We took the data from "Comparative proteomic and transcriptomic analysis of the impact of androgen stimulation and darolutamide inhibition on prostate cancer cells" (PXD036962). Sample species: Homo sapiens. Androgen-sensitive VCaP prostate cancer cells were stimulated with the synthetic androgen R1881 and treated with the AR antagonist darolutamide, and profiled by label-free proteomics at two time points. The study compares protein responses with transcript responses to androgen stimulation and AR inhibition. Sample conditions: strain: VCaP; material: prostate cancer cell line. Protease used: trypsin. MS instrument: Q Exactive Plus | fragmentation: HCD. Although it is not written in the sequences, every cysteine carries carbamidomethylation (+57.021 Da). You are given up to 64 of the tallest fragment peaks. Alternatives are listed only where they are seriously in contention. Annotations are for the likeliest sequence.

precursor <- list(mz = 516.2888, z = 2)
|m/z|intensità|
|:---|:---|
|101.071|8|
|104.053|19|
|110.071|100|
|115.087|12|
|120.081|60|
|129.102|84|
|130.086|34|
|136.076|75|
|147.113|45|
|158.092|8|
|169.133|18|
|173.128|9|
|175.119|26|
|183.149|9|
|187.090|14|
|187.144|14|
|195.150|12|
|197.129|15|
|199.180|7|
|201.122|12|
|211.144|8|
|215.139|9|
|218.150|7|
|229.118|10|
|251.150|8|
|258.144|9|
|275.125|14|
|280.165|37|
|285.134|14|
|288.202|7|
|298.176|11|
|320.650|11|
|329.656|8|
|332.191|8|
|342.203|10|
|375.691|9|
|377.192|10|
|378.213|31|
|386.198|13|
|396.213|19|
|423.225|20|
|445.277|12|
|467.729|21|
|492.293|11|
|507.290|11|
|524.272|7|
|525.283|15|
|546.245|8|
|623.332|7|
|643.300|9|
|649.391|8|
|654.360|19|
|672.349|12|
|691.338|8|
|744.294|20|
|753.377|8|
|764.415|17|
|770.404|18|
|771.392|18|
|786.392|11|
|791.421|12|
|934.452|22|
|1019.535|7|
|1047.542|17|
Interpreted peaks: y(1) = 147.113, y(4) = 507.290, y(5) = 654.360, y(6) = 791.421, y(6)++ = 396.213, b(3) = 378.213, b(4) = 525.283, b(5) = 672.349, b(6) = 786.392, y(1)-H2O = 129.102, y(1)-NH3 = 130.086, int. HFFN = 546.245, H immonium = 110.071, F immonium = 120.081
ID: [Formyl]-VLHFFNVK
Estimated confidence: likely
Other contenders: nothing close
Neutral mass: 1030.563 Da